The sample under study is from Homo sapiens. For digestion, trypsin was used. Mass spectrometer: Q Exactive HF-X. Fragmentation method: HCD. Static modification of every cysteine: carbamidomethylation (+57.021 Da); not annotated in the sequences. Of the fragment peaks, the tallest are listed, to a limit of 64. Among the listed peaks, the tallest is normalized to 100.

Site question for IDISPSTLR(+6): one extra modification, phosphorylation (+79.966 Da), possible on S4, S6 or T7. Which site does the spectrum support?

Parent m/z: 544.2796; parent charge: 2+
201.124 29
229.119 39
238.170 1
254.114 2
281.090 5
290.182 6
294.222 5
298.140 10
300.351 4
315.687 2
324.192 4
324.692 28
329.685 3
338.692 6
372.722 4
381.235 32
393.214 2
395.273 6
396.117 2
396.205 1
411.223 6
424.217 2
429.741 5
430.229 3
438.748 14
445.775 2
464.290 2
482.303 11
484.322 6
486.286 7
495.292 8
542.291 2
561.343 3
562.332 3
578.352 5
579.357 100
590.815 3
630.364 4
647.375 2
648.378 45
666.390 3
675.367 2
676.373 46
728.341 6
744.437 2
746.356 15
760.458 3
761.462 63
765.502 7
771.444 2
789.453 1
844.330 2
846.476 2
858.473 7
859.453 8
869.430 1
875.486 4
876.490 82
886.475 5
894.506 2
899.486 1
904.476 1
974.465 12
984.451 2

Localization to S4 is in line with y_5++ at 290.182, y_4+ at 482.303 and y_5+ at 579.357; localization to S6 is not. S4 fits y_3+ at 395.273, y_4+ at 482.303 and y_5+ at 579.357; the alternative, T7, fails to. The modification lies on S4, hence IDIS(ph)PSTLR(+6).

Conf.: confident
Fragment assignments:
a_2+: 201.124
b_2+: 229.119
internal IS(ph): 281.090
y_5++: 290.182
y_2+: 294.222
b_3-H2O+: 324.192
y_6-H3PO4++: 324.692
y_7-H3PO4++: 381.235
y_3+: 395.273
internal DIS(ph): 396.117
b_4-H3PO4+: 411.223
y_7++: 430.229
y_8-H3PO4++: 438.748
y_4-H2O+: 464.290
y_4+: 482.303
p-H3PO4++: 495.292
y_5-H2O+: 561.343
y_5-NH3+: 562.332
y_5+: 579.357
y_6-H3PO4+: 648.378
y_6-H2O+: 728.341
y_6+: 746.356
y_7-H3PO4+: 761.462
y_7+: 859.453
y_8-H3PO4+: 876.490
y_8+: 974.465